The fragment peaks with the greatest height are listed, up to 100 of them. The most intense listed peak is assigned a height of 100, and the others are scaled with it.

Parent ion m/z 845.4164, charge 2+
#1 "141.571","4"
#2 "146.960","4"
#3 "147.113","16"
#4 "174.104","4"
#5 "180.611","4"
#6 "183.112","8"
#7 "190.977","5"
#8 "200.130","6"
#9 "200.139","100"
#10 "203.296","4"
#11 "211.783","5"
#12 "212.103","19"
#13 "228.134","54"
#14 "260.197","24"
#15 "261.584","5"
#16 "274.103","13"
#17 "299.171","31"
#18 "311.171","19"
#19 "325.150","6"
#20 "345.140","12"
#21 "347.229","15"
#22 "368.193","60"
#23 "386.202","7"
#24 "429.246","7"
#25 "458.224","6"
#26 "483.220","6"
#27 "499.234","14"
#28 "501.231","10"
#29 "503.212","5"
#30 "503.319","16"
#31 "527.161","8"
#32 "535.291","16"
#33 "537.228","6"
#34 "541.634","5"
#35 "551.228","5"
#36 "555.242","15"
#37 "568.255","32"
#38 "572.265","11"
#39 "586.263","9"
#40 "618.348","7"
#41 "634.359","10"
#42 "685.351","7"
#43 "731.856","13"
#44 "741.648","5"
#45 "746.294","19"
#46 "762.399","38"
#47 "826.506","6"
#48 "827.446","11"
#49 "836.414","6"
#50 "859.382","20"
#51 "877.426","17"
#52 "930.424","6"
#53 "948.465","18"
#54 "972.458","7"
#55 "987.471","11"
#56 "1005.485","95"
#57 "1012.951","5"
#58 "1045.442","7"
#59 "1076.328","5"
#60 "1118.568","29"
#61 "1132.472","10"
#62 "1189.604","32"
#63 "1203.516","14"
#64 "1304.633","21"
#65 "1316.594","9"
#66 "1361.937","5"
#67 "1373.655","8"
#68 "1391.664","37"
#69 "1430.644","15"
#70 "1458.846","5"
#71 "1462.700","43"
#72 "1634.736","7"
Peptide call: NIASDALGADGSDKDIK, 0.99
Chemical formula: C69H116N20O29
Calculated monoisotopic mass: 1688.8217 Da
Mass error: -2.0 ppm
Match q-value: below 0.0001
Protein: Conserved repeat domain protein (Fjoh_1645, A5FJE8)
Position in protein: 124-140
Taxon: Flavobacterium johnsoniae
Neutral mass: 1688.818 Da
Fragment matches:
147.113 → y1 +K
260.197 → y2 +I
503.319 → y4 +KD
618.348 → y5 +D
762.399 → y7 +GS
877.426 → y8 +D
948.465 → y9 +A
1005.485 → y10 +G
1118.568 → y11 +L
1189.604 → y12 +A
1304.633 → y13 +D
1391.664 → y14 +S
1462.700 → y15 +A
731.856 → y15^2+
228.134 → b2 +NI
299.171 → b3 +A
386.202 → b4 +S
501.231 → b5 +D
572.265 → b6 +A
685.351 → b7 +L
1430.644 → b15
987.471 → y10-18
1373.655 → y14-18
368.193 → b4-18
483.220 → b5-18
555.242 → b6-17
200.139 → a2
836.414 → p-18^2+
274.103 → int. ASD
345.140 → int. ASDA

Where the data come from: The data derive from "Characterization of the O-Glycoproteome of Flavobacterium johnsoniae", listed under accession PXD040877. Sampled organism(s): Flavobacterium johnsoniae UW101. Protease: trypsin. Instrument for these spectra: Orbitrap Fusion Lumos.